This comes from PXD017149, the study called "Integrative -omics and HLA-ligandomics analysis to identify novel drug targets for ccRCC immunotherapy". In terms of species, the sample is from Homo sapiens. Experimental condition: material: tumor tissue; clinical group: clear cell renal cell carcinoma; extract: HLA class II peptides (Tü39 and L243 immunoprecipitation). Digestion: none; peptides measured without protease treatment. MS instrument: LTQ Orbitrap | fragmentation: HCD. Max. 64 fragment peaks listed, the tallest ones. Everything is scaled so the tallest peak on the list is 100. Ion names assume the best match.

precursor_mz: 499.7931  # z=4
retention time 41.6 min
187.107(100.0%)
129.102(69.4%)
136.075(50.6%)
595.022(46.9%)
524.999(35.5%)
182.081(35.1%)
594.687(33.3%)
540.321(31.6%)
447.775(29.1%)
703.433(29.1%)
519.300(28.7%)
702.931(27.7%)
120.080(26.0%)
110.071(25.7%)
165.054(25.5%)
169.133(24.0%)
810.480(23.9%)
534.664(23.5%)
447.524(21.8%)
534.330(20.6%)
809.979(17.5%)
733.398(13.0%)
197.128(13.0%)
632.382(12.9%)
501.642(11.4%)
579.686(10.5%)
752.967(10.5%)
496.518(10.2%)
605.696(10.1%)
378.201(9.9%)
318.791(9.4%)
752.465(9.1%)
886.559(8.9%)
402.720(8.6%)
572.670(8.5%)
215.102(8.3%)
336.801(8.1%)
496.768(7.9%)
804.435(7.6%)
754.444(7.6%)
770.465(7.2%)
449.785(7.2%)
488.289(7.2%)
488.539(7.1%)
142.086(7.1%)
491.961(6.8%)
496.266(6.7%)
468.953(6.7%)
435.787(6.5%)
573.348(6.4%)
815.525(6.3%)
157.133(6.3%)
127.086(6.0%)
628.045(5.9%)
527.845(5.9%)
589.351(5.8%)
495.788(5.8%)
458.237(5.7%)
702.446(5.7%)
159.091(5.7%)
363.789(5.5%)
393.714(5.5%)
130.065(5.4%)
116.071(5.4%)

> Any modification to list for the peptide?
The answer is no.

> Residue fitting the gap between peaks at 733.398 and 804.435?
A difference of 71.037 is observed; it matches alanine (A), residue mass 71.037.

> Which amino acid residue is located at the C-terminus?
Residue: tyrosine (Y).

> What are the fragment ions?
  187.107 a2
  136.075 imm Y
  595.022 y15+++ 13C
  182.081 y1
  594.687 y15+++
  540.321 y9++
  519.300 int(SRFK)
  120.080 imm F
  810.480 b14++ 13C
  809.979 b14++
  733.398 b6
  632.382 y11++
  605.696 b16+++
  378.201 y3
  402.720 b7++
  572.670 b15+++
  215.102 b2
  804.435 b7
  488.289 y4-H2O
  458.237 b4
  393.714 b7-H2O++

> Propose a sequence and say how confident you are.
DVSRFKAIKARFAKPVY - 0.99